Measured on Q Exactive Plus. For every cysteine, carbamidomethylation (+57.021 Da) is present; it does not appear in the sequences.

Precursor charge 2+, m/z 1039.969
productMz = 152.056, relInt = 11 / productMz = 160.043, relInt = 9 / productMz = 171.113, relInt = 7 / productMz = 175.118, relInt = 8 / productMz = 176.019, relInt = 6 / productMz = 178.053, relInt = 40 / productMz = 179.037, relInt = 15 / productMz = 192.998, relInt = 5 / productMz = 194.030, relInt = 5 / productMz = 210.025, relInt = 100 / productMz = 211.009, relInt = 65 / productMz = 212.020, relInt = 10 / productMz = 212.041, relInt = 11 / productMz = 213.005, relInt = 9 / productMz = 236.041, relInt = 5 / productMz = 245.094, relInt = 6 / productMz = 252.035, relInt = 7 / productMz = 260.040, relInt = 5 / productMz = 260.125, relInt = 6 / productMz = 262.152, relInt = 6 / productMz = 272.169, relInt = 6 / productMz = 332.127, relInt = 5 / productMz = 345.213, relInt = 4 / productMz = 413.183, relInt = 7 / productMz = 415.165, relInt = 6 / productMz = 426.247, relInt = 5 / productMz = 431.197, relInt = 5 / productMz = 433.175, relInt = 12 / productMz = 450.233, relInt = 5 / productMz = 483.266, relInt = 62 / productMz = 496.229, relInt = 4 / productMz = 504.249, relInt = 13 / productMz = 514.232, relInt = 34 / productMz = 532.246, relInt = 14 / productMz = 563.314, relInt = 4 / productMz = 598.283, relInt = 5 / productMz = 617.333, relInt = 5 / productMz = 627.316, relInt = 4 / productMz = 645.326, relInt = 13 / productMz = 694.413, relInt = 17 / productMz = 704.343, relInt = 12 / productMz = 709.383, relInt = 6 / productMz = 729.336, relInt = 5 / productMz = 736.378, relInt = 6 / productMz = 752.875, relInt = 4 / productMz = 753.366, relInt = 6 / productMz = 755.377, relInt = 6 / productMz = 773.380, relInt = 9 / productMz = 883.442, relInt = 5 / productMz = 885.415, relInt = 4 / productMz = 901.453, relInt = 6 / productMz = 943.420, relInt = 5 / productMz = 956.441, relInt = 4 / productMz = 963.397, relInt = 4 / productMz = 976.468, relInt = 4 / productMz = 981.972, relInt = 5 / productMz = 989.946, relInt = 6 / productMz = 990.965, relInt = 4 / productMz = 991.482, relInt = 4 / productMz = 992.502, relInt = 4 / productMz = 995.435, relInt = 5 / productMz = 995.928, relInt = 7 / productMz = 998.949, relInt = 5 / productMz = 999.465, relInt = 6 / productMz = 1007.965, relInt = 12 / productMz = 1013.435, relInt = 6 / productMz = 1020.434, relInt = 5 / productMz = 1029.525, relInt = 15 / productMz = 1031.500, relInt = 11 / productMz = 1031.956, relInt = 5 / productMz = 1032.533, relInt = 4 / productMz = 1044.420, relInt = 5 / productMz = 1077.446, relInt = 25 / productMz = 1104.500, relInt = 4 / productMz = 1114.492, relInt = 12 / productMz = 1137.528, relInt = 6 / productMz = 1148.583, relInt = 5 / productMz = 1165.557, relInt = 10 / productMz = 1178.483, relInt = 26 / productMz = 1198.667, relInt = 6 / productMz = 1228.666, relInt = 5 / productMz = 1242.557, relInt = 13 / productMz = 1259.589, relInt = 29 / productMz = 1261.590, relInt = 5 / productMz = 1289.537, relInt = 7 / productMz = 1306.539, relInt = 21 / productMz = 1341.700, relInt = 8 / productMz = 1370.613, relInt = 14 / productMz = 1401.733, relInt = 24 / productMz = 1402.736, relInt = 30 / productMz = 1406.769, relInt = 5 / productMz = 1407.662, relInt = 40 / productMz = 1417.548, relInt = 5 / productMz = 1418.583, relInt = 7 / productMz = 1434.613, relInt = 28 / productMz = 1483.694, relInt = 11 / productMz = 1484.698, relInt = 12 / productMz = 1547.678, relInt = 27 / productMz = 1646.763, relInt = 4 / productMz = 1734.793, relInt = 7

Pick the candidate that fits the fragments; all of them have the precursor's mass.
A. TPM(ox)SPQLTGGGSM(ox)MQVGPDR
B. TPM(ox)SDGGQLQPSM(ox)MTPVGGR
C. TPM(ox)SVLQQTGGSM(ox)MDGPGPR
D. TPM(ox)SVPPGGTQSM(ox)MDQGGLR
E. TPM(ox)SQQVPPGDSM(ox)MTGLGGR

C, sequence TPM(ox)SVLQQTGGSM(ox)MDGPGPR.

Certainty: good, 90%
Not ruled out: TPM(ox)SVLQQTGGSMM(ox)DGPGPR (speculative, 10%)
Interpreted peaks for the leading candidate:
175.118: y1
272.169: y2
426.247: y4
483.266: y5
598.283: y6
729.336: y7
963.397: y9
1020.434: y10
1077.446: y11
1178.483: y12
1306.539: y13
1434.613: y14
1547.678: y15
1646.763: y16
433.175: b4
532.246: b5
645.326: b6
773.380: b7
901.453: b8
1013.435: y11-CH4SO
1114.492: y12-CH4SO
1242.557: y13-CH4SO
1289.537: y13-NH3
1370.613: y14-CH4SO
1417.548: y14-NH3
1483.694: y15-CH4SO
415.165: b4-H2O
514.232: b5-H2O
627.316: b6-H2O
709.383: b7-CH4SO
755.377: b7-H2O
883.442: b8-H2O
171.113: a2
504.249: a5
617.333: a6
1007.965: prec-CH4SO²⁺
332.127: int(PM(ox)S)
431.197: int(PM(ox)SV)
1484.698: y15-CH4SO+i